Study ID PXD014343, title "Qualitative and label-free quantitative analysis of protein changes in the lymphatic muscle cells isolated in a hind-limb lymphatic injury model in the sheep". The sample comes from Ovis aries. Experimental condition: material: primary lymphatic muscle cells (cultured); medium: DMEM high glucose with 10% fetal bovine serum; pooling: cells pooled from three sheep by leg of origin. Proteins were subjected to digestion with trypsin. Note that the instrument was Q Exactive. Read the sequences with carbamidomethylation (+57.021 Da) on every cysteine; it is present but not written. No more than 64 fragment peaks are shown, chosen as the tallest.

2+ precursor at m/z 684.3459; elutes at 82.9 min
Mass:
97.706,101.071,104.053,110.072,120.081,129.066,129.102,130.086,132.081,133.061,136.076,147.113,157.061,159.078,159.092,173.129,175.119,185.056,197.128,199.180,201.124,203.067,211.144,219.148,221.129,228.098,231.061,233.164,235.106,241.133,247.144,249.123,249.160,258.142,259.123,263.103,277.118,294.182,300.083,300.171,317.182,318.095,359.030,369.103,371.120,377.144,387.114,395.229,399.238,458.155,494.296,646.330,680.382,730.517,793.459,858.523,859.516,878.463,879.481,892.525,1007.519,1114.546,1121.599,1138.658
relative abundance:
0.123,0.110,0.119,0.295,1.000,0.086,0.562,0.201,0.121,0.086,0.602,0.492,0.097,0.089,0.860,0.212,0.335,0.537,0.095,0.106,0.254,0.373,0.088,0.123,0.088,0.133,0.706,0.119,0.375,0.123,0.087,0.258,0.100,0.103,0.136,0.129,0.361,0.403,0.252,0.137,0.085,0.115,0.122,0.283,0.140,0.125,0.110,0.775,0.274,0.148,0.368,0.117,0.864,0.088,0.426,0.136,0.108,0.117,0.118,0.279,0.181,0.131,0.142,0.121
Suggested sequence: DDSSAVIWVTFK (99%)
Molecular formula: C63H94N14O20; Monoisotopic mass: 1366.6769 Da; Mass error: +0.3 ppm; Share of listed intensity explained: 58%; Bond coverage: 9 of 11; Taxon: Ovis aries; Measured neutral mass: 1366.677 Da; Order taken from the database: S4-A5
Peak labels: 120.08 [Imm-F], 129.10 [y1-H2O], 130.09 [y1-NH3], 147.11 [y1], 159.08 [internal SA], 159.09 [Imm-W], 173.13 [internal VT-CO], 201.12 [internal VT], 203.07 [a2], 221.13 [internal TF-CO], 231.06 [b2], 249.12 [internal TF], 294.18 [y2], 300.08 [b3-H2O], 300.17 [internal IW], 318.10 [b3], 387.11 [b4-H2O], 395.23 [y3], 399.24 [internal VIW], 458.16 [b5-H2O], 494.30 [y4], 680.38 [y5], 793.46 [y6], 892.53 [y7]